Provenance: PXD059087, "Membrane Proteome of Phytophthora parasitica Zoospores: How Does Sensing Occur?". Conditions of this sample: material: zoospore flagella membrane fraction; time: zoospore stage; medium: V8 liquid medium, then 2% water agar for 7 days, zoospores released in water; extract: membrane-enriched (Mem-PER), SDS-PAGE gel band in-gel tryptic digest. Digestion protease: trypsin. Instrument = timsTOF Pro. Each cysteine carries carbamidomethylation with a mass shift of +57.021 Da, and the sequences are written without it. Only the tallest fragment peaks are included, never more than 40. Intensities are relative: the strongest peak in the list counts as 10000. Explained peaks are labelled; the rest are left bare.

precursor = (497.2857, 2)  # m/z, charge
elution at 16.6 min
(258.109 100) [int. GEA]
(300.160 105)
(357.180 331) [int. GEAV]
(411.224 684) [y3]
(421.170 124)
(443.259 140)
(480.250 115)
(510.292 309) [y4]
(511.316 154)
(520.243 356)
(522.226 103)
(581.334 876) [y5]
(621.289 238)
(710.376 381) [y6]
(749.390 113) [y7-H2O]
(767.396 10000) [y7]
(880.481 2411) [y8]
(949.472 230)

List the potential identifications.
1) LIGEAVYTK: 0.99